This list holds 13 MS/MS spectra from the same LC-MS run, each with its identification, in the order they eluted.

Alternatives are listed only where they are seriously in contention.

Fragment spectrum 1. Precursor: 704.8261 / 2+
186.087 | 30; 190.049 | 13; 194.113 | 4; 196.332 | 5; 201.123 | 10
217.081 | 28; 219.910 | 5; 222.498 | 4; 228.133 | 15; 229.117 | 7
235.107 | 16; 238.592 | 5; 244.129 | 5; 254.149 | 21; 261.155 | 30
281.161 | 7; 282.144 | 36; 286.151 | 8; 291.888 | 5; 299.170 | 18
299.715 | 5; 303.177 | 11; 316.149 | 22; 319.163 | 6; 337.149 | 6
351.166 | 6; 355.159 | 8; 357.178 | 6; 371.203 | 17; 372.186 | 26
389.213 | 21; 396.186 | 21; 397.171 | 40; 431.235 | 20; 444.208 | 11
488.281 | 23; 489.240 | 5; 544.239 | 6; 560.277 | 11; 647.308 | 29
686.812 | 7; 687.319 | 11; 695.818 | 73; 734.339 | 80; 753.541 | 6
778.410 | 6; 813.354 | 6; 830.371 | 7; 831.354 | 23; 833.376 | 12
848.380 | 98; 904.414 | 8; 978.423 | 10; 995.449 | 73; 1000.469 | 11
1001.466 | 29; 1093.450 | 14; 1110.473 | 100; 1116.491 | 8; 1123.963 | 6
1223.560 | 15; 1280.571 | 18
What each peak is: 303.177 is y2 +QR, 431.235 is y3 +Q, 560.277 is y4 +E, 647.308 is y5 +S, 734.339 is y6 +S, 848.380 is y7 +N, 995.449 is y8 +F, 1110.473 is y9 +D, 1223.560 is y10 +I, 1280.571 is y11 +G, 186.087 is b2 +QG, 299.170 is b3 +I, 286.151 is y2-17, 830.371 is y7-18, 1093.450 is y9-17, 281.161 is b3-18, 282.144 is b3-17, 396.186 is b4-18, 397.171 is b4-17, 544.239 is b5-17, 831.354 is b8-18, 695.818 is precursor-18(2+), 201.123 is internal-ID-28, 217.081 is internal-SE, 229.117 is internal-ID
Putative peptide: QGIDFNSSEQQR 99%
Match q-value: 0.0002 | Observed mass: 1407.638 Da | Residues whose order the peaks leave open: Q11-R12

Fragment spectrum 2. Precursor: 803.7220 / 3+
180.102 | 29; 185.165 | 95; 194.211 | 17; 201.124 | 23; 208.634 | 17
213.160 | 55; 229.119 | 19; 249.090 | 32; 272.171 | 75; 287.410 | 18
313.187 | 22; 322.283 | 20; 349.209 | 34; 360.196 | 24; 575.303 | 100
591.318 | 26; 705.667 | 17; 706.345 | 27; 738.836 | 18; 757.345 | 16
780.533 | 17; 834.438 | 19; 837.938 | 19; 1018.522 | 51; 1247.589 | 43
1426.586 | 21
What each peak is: 349.209 is y3 +TTK, 575.303 is y5 +PE, 706.345 is y6 +M, 834.438 is y7 +K, 1018.522 is y9 +PS, 1247.589 is y11 +DN, 213.160 is b2 +VI, 360.196 is b3 +M(+15.99), 185.165 is a2, 201.124 is internal-TV, 229.119 is internal-VE, 249.090 is internal-M(+15.99)T, 313.187 is internal-PSK
Putative peptide: VIM(+15.99)TSGETVEVDNPSKMPETTK 90%
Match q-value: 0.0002 | Observed mass: 2408.144 Da | Residues whose order the peaks leave open: V1-I2, T4-V11, D12-N13, P14-S15, P18-E19, T20-K22

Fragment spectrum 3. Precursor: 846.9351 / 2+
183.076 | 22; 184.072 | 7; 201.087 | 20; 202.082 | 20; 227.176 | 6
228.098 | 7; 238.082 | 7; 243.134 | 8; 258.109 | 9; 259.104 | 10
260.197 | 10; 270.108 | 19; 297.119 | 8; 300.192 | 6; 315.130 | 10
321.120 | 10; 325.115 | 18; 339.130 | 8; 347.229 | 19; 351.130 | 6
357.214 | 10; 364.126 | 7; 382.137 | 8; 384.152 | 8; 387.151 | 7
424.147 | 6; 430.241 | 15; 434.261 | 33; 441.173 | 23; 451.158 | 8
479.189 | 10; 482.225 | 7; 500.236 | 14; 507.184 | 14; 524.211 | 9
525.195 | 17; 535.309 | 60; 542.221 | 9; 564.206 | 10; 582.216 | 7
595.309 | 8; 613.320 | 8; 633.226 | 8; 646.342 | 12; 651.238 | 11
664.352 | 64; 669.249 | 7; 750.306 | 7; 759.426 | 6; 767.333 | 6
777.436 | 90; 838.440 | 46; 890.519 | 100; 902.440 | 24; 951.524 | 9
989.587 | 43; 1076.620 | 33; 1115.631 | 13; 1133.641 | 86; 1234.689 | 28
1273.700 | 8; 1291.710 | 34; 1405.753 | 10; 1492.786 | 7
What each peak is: 260.197 is y2 +IK, 347.229 is y3 +S, 434.261 is y4 +S, 535.309 is y5 +T, 664.352 is y6 +E, 777.436 is y7 +I, 890.519 is y8 +I, 989.587 is y9 +V, 1076.620 is y10 +S, 1133.641 is y11 +G, 1234.689 is y12 +T, 1291.710 is y13 +G, 1405.753 is y14 +N, 1492.786 is y15 +S, 201.087 is b2 +EA, 646.342 is y6-18, 759.426 is y7-18, 1115.631 is y11-18, 1273.700 is y13-18, 183.076 is b2-18, 270.108 is b3-18, 384.152 is b4-18, 441.173 is b5-18, 542.221 is b6-18, 184.072 is internal-SN-18, 202.082 is internal-SN, 227.176 is internal-II, 243.134 is internal-IE, 259.104 is internal-SNG, 300.192 is internal-SVI, 357.214 is internal-GSVI
Putative peptide: EASNGTGSVIIETSSIK 99%
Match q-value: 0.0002 | Observed mass: 1691.856 Da | Residues whose order the peaks leave open: E1-A2, I16-K17

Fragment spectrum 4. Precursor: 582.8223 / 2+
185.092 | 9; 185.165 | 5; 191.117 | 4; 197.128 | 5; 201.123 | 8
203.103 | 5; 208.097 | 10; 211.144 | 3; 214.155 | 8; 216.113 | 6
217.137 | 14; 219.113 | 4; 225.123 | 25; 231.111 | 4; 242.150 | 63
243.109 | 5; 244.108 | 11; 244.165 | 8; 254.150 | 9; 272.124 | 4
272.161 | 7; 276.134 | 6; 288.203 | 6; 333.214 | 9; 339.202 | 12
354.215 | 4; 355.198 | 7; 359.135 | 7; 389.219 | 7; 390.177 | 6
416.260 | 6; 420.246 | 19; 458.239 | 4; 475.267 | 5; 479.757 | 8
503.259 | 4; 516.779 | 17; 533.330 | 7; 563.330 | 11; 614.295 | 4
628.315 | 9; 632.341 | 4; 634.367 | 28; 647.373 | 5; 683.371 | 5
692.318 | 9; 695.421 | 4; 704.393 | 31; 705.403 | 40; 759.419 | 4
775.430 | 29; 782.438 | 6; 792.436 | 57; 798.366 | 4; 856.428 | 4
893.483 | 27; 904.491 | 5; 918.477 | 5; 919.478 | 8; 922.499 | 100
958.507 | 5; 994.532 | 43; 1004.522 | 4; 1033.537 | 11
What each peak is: 333.214 is y3 +SVK, 420.246 is y4 +S, 533.330 is y5 +I, 647.373 is y6 +N, 704.393 is y7 +G, 775.430 is y8 +A, 922.499 is y9 +F, 242.150 is b2 +LQ, 389.219 is b3 +F, 918.477 is b9, 904.491 is y9-18, 1033.537 is y10-17, 516.779 is y10-18(2+), 225.123 is b2-17, 614.295 is b6-17, 214.155 is a2, 191.117 is internal-FA-28, 201.123 is internal-IS, 219.113 is internal-FA, 243.109 is internal-AGN, 276.134 is internal-QF, 390.177 is internal-FAGN, 919.478 is b9 M+1
Putative peptide: LQFAGNISSVK via the M+1 peak 90%
Observed mass: 1163.630 Da (M+1 peak) | Residues whose order the peaks leave open: L1-Q2, V10-K11

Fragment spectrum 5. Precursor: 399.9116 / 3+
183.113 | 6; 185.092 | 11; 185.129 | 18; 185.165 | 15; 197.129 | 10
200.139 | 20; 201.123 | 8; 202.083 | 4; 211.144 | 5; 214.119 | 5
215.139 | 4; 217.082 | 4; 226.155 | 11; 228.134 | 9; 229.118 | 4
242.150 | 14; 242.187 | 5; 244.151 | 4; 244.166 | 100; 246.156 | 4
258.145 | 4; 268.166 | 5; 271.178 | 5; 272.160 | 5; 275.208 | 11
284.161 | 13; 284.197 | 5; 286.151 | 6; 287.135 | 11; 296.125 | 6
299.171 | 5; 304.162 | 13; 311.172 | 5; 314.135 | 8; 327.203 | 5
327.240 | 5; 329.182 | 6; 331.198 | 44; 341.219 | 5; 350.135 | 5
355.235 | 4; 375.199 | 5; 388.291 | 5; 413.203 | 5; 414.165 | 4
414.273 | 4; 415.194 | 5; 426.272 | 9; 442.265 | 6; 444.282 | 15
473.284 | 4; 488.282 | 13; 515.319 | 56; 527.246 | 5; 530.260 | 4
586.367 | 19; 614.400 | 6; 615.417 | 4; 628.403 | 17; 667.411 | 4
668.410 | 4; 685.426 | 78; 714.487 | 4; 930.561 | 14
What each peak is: 275.208 is y2 +KK, 388.291 is y3 +L, 615.417 is y5 +NL, 714.487 is y6 +V, 930.561 is y8 +SE, 268.166 is b3 +GIP
Putative peptide: GIPSEVNLLKK 90%
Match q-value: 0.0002 | Observed mass: 1196.713 Da | Residues whose order the peaks leave open: G1-P3, S4-E5, N7-L8
Probably mixed in: LGIALSPK [z=2] - 244.166 is y2, 284.197 is b3, 331.198 is y3, 355.235 is b4, 444.282 is y4, 515.319 is y5, 628.403 is y6, 685.426 is y7

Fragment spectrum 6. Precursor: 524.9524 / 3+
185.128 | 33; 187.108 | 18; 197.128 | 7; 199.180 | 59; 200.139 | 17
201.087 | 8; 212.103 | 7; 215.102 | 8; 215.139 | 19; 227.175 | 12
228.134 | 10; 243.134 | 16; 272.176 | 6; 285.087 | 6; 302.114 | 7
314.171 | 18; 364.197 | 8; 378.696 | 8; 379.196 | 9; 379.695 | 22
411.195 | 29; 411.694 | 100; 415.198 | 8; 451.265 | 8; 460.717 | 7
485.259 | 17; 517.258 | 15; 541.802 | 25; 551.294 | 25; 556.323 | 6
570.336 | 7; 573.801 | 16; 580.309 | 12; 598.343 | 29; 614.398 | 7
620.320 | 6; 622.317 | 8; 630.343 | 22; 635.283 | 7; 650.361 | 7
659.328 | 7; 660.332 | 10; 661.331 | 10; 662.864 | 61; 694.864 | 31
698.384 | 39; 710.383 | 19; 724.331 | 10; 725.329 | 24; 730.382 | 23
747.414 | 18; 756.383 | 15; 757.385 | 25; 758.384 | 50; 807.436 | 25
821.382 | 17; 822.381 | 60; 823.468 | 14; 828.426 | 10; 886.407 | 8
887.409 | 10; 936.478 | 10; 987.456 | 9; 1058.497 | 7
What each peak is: 635.283 is y5, 460.717 is y7(2+) +ER, 517.258 is y8(2+) +I, 573.801 is y9(2+) +I, 630.343 is y10(2+) +L, 694.864 is y11(2+) +E, 730.382 is y12(2+) +A, 185.128 is b2 +LA, 314.171 is b3 +E, 485.259 is y8-64(2+), 541.802 is y9-64(2+), 598.343 is y10-64(2+), 662.864 is y11-64(2+), 698.384 is y12-64(2+)
Putative peptide: LAELIIERPESM(+15.99)R 90%
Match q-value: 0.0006 | Observed mass: 1571.835 Da | Residues whose order the peaks leave open: E7-R8, P9-R13
Probably mixed in: LENLEYLR [z=2] - 243.134 is b2, 451.265 is y3, 580.309 is y4, 807.436 is y6, 936.478 is y7

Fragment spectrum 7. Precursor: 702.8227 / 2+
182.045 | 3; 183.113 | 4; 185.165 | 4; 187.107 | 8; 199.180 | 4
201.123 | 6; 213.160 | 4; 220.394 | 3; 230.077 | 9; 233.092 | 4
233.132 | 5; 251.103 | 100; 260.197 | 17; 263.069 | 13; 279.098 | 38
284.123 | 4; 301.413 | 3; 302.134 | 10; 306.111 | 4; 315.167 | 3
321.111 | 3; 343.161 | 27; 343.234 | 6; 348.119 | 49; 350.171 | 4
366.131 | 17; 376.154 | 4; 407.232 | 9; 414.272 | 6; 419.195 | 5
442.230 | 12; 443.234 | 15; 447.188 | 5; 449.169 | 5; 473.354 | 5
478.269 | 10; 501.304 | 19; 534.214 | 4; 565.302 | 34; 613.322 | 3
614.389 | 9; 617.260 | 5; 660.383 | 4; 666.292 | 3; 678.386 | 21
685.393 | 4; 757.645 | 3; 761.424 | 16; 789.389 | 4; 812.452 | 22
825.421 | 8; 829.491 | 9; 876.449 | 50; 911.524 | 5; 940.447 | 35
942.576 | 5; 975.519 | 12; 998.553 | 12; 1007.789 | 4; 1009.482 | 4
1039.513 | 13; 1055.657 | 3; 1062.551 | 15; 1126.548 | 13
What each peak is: 260.197 is y2 +IK, 407.232 is y3 +M(+15.99), 478.269 is y4 +A, 565.302 is y5 +S, 678.386 is y6 +I, 825.421 is y7 +M(+15.99), 940.447 is y8 +D, 1039.513 is y9 +V, 1126.548 is y10 +S, 279.098 is b2 +DY, 366.131 is b3 +S, 343.234 is y3-64, 414.272 is y4-64, 501.304 is y5-64, 614.389 is y6-64, 761.424 is y7-64, 876.449 is y8-64, 975.519 is y9-64, 1062.551 is y10-64, 348.119 is b3-18, 447.188 is b4-18, 251.103 is a2, 183.113 is internal-IS-18, 187.107 is internal-SV, 201.123 is internal-IS, 263.069 is internal-DM(+15.99), 284.123 is internal-SVD-18, 302.134 is internal-SVD, 306.111 is internal-SAM(+15.99), 350.171 is internal-YSV, 376.154 is internal-DM(+15.99)I, 419.195 is internal-M(+15.99)ISA, 449.169 is internal-SVDM(+15.99)
Putative peptide: DYSVDM(+15.99)ISAM(+15.99)IK 99%
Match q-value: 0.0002 | Observed mass: 1403.631 Da | Residues whose order the peaks leave open: D1-Y2, I11-K12

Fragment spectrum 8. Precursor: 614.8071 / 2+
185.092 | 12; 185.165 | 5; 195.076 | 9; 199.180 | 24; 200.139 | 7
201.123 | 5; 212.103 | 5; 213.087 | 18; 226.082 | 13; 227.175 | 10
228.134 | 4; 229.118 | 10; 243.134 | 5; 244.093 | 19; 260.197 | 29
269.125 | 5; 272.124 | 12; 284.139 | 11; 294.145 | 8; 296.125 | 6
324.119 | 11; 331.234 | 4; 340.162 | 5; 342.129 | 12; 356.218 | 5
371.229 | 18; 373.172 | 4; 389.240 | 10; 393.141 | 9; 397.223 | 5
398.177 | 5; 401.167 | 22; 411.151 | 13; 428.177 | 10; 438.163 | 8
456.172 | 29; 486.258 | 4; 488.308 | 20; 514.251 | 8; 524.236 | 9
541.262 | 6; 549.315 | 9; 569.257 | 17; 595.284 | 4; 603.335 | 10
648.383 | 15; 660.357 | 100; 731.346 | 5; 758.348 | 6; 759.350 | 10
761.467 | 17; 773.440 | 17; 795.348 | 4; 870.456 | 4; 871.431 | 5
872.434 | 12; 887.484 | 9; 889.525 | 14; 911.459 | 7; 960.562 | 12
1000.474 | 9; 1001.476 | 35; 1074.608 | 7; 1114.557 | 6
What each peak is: 260.197 is y2 +IK, 389.240 is y3 +E, 488.308 is y4 +V, 603.335 is y5 +D, 660.357 is y6 +G, 773.440 is y7 +I, 887.484 is y8 +N, 213.087 is b2 +(-17.03)-QT, 342.129 is b3 +E, 456.172 is b4 +N, 569.257 is b5 +I, 371.229 is y3-18, 870.456 is y8-17, 195.076 is b2-18, 324.119 is b3-18, 438.163 is b4-18, 185.092 is a2, 428.177 is a4, 541.262 is a5, 200.139 is internal-NI-28, 201.123 is internal-VE-28, 226.082 is internal-EN-18, 228.134 is internal-NI, 229.118 is internal-VE, 243.134 is internal-EI, 244.093 is internal-EN, 272.124 is internal-GDV, 401.167 is internal-GDVE
Putative peptide: (-17.03)-QTENIGDVEIK 99%
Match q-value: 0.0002 | Observed mass: 1227.600 Da | Residues whose order the peaks leave open: Q1-T2, I10-K11
Probably mixed in: IIELYEQYR [z=2] - 227.175 is b2, 356.218 is b3, 595.284 is y4, 758.348 is y5, 871.431 is y6, 1000.474 is y7

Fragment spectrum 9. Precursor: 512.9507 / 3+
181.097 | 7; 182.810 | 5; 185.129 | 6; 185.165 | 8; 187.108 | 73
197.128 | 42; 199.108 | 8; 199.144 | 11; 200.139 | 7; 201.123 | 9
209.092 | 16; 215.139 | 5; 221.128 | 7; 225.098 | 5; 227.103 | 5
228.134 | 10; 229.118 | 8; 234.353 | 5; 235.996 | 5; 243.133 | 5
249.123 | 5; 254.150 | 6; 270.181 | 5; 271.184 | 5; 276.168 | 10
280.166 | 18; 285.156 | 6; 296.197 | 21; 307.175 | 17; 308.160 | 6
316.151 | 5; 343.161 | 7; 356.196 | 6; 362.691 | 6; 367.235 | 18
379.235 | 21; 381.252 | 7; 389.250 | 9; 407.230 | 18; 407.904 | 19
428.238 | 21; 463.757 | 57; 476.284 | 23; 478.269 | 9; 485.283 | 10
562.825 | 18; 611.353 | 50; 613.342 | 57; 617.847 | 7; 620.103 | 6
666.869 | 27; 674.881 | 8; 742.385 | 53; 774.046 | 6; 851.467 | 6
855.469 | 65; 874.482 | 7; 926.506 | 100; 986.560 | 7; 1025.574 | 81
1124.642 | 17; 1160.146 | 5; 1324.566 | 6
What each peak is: 276.168 is y2 +TR, 389.250 is y3 +I, 476.284 is y4 +S, 613.342 is y5 +H, 307.175 is y5(2+), 742.385 is y6 +E, 855.469 is y7 +L, 428.238 is y7(2+), 926.506 is y8 +A, 463.757 is y8(2+), 1025.574 is y9 +V, 1124.642 is y10 +V, 562.825 is y10(2+), 611.353 is y11(2+) +P, 407.904 is y11(3+), 187.108 is b2 +SV, 316.151 is b3 +E, 362.691 is y6-18(2+), 666.869 is y12-18(2+), 185.129 is internal-AL, 197.128 is internal-PV, 199.108 is internal-EP-28, 199.144 is internal-VV, 201.123 is internal-SI, 209.092 is internal-EP-18, 215.139 is internal-IT, 225.098 is internal-HS, 227.103 is internal-EP, 229.118 is internal-VE, 243.133 is internal-LE, 270.181 is internal-VVA, 296.197 is internal-PVV, 367.235 is internal-PVVA
Putative peptide: SVEPVVALEHSITR 99%
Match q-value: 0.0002 | Observed mass: 1535.830 Da | Residues whose order the peaks leave open: S1-V2, T13-R14

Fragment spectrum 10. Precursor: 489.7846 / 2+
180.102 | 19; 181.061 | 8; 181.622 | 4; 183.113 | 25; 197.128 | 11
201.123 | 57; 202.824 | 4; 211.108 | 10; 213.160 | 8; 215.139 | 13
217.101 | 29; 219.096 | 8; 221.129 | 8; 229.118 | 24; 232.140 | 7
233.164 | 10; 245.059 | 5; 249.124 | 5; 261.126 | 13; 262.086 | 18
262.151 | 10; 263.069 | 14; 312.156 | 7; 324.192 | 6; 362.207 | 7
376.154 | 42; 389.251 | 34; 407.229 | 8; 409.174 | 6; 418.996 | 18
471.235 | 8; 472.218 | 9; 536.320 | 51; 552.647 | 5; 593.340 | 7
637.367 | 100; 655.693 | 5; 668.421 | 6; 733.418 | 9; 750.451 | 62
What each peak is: 389.251 is y3 +LTR, 536.320 is y4 +F, 637.367 is y5 +T, 750.451 is y6 +I, 229.118 is b2 +EV, 733.418 is y6-17, 211.108 is b2-18, 324.192 is b3-18, 201.123 is a2, 197.128 is internal-IT-18, 213.160 is internal-VI, 215.139 is internal-IT, 221.129 is internal-TF-28, 249.124 is internal-TF, 362.207 is internal-ITF
Putative peptide: EVITFLTR 99%
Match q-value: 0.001 | Observed mass: 977.555 Da | Residues whose order the peaks leave open: E1-V2, L6-R8

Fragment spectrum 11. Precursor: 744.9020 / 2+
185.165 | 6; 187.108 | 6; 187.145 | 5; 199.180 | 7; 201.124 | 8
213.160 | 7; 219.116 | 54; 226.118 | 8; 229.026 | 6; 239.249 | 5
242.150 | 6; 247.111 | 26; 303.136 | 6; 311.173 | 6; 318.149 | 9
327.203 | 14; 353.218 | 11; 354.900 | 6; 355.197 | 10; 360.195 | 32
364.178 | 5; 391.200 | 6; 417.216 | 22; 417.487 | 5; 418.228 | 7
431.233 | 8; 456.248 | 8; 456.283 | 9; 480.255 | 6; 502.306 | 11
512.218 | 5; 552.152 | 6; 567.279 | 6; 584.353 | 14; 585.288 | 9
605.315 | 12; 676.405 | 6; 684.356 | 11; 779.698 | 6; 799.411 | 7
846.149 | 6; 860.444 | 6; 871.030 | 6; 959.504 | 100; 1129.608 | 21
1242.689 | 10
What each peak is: 605.315 is y5, 959.504 is y9, 480.255 is y9(2+), 1129.608 is y11 +GI, 1242.689 is y12 +I, 247.111 is b2 +M(+15.99)V, 360.195 is b3 +I, 417.216 is b4 +G, 353.218 is b4-64, 219.116 is a2, 185.165 is internal-VI-28, 213.160 is internal-VI, 355.197 is internal-GIPS, 456.248 is internal-PSGIT, 585.288 is internal-PSGITE
Putative peptide: M(+15.99)VIGIPSGITEVEK 90%
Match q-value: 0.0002 | Observed mass: 1487.789 Da | Residues whose order the peaks leave open: M1-V2, P6-I9, T10-K14

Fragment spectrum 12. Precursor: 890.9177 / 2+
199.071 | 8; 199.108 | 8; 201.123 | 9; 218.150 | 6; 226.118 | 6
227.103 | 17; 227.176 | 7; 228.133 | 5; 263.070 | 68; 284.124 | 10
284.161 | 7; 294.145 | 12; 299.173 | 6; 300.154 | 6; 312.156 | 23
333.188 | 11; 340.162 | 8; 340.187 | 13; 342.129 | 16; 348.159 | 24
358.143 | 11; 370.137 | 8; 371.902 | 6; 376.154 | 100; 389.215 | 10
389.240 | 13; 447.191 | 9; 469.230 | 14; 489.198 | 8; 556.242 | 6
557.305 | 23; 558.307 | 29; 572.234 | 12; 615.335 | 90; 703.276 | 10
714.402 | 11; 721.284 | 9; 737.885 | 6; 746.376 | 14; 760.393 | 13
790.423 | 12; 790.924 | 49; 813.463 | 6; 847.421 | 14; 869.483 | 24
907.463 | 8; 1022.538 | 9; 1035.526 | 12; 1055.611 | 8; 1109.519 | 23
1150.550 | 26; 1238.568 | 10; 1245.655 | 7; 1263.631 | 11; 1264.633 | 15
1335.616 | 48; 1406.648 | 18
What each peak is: 333.188 is y3 +GTR, 760.393 is y7, 907.463 is y8 +F, 1035.526 is y9 +Q, 1150.550 is y10 +D, 1263.631 is y11 +L, 370.137 is b5-17, 1264.633 is y11 M+1
Putative peptide: GGGTNMLDQFAEQVGTR 90%
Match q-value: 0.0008 | Observed mass: 1779.821 Da | Residues whose order the peaks leave open: G1-M6, A11-V14, G15-R17
Probably mixed in: M(+15.99)DIAPEDFTMPELEK [z=2] - 263.070 is b2, 376.154 is b3, 389.240 is y3, 447.191 is b4, 615.335 is y5, 746.376 is y6, 847.421 is y7, 1109.519 is y9, 1238.568 is y10, 1335.616 is y11, 1406.648 is y12

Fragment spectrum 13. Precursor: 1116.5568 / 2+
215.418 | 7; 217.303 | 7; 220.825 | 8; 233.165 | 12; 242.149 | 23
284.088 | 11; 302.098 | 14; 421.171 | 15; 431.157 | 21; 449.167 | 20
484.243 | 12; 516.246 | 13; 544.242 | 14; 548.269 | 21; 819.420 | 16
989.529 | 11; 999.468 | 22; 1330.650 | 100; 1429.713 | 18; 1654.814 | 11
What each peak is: 548.269 is y5, 819.420 is y8 +SAL, 989.529 is y10 +GL, 1330.650 is y13 +PED, 1429.713 is y14 +V, 302.098 is b3 +EGD, 449.167 is b4 +F, 284.088 is b3-18, 431.157 is b4-18, 544.242 is b5-18, 421.171 is a4, 242.149 is internal-IQ
Putative peptide: EGDFIQLVPEDGLSALTDNAK 90%
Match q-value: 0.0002 | Observed mass: 2231.099 Da | Residues whose order the peaks leave open: E1-D3, I5-L7, P9-D11, G12-L13, S14-L16, T17-K21

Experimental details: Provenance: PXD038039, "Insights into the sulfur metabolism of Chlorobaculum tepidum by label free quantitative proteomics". Taxonomy: Chlorobaculum tepidum TLS. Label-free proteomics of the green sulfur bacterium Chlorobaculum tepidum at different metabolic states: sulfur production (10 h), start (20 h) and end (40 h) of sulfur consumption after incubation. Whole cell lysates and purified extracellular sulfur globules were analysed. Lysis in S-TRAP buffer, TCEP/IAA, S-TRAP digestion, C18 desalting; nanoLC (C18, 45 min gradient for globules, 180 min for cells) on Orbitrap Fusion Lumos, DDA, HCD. Sample conditions: material: extracellular sulfur globules; time: 40 hours post incubation. Cleavage enzyme: trypsin. The peptide ions were fragmented by HCD.